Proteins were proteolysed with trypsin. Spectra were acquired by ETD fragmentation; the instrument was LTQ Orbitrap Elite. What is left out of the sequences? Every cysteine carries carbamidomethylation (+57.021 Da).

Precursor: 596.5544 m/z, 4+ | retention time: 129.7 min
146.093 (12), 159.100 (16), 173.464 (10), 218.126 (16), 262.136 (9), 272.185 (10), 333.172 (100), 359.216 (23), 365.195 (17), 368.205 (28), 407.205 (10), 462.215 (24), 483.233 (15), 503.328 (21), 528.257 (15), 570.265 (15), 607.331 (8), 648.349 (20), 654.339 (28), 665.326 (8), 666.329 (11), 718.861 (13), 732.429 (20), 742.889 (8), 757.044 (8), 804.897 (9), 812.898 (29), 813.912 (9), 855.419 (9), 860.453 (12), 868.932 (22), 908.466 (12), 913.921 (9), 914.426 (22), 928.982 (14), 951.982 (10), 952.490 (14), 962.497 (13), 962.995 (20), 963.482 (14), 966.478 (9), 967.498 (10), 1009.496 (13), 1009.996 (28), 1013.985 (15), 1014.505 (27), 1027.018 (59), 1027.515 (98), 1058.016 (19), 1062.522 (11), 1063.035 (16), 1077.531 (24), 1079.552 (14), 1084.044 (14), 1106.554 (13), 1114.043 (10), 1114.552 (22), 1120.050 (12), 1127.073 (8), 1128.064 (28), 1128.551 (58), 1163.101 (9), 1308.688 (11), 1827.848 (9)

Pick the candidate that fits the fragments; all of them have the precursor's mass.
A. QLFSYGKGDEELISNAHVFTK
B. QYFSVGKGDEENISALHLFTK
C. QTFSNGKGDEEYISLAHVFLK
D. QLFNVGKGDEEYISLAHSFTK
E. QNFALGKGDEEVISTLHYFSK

Select E (QNFALGKGDEEVISTLHYFSK).

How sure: secure, 99%
Peaks accounted for: 654.339 = z11(2+); 1077.531 = c10; 868.932 = z15(2+); 648.349 = c6; 365.195 = z3; 218.126 = z2; 1063.035 = z19(2+); 528.257 = z4; 928.982 = c17(2+); 1084.044 = c19(2+); 1079.552 = z9; 718.861 = z12(2+); 146.093 = c1; 1120.050 = z20(2+); 860.453 = c16(2+); 1308.688 = z11+H; 666.329 = z5+H; 407.205 = c3; 966.478 = z8; 804.897 = z14(2+); 665.326 = z5